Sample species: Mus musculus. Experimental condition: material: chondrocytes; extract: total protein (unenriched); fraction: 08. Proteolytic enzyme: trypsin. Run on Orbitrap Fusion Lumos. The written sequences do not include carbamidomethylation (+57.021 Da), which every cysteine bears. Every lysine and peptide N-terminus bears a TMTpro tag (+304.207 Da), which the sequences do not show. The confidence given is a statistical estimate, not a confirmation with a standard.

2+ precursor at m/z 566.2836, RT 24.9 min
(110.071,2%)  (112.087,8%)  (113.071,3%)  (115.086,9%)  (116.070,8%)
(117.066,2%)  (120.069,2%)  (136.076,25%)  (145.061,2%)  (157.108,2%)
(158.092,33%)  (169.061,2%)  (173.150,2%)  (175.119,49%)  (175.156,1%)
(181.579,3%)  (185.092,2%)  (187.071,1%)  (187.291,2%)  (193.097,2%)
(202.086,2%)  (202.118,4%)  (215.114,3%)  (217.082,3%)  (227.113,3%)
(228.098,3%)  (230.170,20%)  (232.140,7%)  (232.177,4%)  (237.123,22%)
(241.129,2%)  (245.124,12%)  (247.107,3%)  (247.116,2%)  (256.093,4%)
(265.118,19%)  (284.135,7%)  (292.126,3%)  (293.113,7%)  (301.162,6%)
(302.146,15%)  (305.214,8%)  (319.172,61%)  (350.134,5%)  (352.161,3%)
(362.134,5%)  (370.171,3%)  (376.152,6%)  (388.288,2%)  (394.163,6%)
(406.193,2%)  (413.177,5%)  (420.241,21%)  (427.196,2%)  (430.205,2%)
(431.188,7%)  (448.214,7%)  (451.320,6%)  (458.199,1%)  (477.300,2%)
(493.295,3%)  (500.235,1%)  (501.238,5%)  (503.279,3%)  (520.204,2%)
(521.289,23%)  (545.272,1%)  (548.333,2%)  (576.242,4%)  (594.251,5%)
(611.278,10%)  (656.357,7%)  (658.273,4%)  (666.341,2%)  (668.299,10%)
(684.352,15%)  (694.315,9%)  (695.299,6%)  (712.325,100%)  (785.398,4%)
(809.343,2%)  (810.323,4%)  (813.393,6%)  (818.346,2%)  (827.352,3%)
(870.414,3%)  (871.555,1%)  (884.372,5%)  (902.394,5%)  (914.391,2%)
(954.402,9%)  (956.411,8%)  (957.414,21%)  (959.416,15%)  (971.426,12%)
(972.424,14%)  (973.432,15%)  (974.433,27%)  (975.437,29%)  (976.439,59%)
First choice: DTYEGSR 99%
Formula: C41[13C]7H75N11[15N]2O18
Theoretical neutral mass: 1130.5529 Da
Error: -0.2 ppm
Bond coverage: 6 of 6
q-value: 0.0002
Residues whose order the peaks leave open: none
Matched peaks:
  112.087 imm(R-NH3)
  117.066 int(GS-CO)
  136.076 imm(Y)
  145.061 int(GS)
  157.108 y(1)-H2O
  158.092 y(1)-NH3
  169.061 int(EG-H2O)
  175.119 y(1)
  187.071 int(EG)
  237.123 int(TY-CO)
  245.124 y(2)-NH3
  247.107 int(TY-H2O)
  265.118 int(TY)
  293.113 int(YE)
  301.162 y(3)-H2O
  302.146 y(3)-NH3
  305.214 whole tag
  319.172 y(3)
  350.134 int(YEG)
  376.152 int(TYE-H2O)
  394.163 int(TYE)
  420.241 b(1)
  430.205 y(4)-H2O
  431.188 y(4)-NH3
  448.214 y(4)
  493.295 a(2)
  503.279 b(2)-H2O
  521.289 b(2)
  594.251 y(5)-NH3
  611.278 y(5)
  656.357 a(3)
  666.341 b(3)-H2O
  684.352 b(3)
  694.315 y(6)-H2O
  695.299 y(6)-NH3
  712.325 y(6)
  785.398 a(4)
  813.393 b(4)
  870.414 b(5)